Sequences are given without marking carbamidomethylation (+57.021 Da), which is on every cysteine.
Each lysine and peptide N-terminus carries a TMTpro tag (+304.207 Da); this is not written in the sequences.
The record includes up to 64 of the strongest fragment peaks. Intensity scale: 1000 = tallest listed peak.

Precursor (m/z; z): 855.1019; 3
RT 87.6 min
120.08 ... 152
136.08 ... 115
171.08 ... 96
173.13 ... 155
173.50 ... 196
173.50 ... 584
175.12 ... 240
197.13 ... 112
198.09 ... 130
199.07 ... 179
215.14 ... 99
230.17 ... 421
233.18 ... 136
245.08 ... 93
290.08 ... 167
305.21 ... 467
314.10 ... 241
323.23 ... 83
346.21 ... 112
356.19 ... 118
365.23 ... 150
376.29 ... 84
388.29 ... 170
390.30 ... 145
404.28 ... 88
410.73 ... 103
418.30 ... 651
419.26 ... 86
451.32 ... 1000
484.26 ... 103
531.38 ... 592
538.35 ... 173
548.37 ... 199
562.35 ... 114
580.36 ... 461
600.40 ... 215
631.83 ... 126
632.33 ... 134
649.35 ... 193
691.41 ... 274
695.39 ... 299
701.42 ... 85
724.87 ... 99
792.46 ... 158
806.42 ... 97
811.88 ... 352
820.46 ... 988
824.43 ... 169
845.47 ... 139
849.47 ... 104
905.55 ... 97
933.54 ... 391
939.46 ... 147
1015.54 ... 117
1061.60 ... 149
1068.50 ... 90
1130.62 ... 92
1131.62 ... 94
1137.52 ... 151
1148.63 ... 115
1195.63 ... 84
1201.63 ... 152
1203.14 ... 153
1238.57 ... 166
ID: LLCELQSIM(ox)SEDEDEK
Posterior probability: 0.90
Competing matches: -
Bonds covered: 13 of 15
Observed mass: 2562.284 Da
Residues the ladder does not order: I8-S10
Peak assignments:
ion	m/z
internal ED	245.08
internal CE	290.08
tag ion	305.21
a1	390.30
b1	418.30
y1	451.32
b2	531.38
y2-H2O	562.35
y2	580.36
b3	691.41
y3	695.39
a4	792.46
y4-H2O	806.42
b4	820.46
y4	824.43
a5	905.55
b5	933.54
y5	939.46
b6	1061.60
y6	1068.50
b7-H2O	1130.62
b7-H2O M+1	1131.62
y7-H2O	1137.52
b7	1148.63
y8-CH4SO	1238.57

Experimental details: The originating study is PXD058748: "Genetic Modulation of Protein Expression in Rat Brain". The sample originates from Rattus norvegicus. Recorded for this sample: material: whole brain. Protease used: trypsin. The instrument in this experiment was Orbitrap Fusion; ions were fragmented by HCD.